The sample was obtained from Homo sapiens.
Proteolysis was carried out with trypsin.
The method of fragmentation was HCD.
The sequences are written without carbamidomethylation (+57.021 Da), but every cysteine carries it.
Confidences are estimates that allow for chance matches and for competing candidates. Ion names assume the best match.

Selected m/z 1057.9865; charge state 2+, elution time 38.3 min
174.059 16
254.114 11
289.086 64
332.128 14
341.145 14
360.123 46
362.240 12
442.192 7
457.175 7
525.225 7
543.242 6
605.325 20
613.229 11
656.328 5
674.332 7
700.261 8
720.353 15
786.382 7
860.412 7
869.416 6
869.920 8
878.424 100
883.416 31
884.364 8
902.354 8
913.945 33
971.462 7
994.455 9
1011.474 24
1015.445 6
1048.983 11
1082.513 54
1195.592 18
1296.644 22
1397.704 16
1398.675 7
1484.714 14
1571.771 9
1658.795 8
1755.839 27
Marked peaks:
362.240 y3+ +SKK
605.325 y5+ +NE
720.353 y6+ +D
883.416 y7+ +Y
1011.474 y8+ +Q
1082.513 y9+ +A
1195.592 y10+ +L
1296.644 y11+ +T
1397.704 y12+ +T
1484.714 y13+ +S
786.382 y14++ +S
1658.795 y15+ +S
1755.839 y16+ +P
878.424 y16++
913.945 y17++ +A
971.462 y18++ +D
174.059 b1+ +[+42.0106]-M
289.086 b2+ +D
360.123 b3+ +A
457.175 b4+ +P
994.455 y8-NH3+
869.416 y16-H2O++
613.229 b6-H2O+
700.261 b7-H2O+
902.354 b9-H2O+
1015.445 b10-H2O+
332.128 a3+
1048.983 prec-H2O++
869.920 y16-H2O++ iso1
Call: [+42.0106]-MDAPSSSTTLAQYDNESKK (99%)
Modifications: acetylation on the N-terminus; Calculated mass: 2113.9474 Da; Error: +5.2 ppm; Intensity explained: 88%; Observed mass: 2113.958 Da; Order not shown by the fragments: N15-E16, S17-K19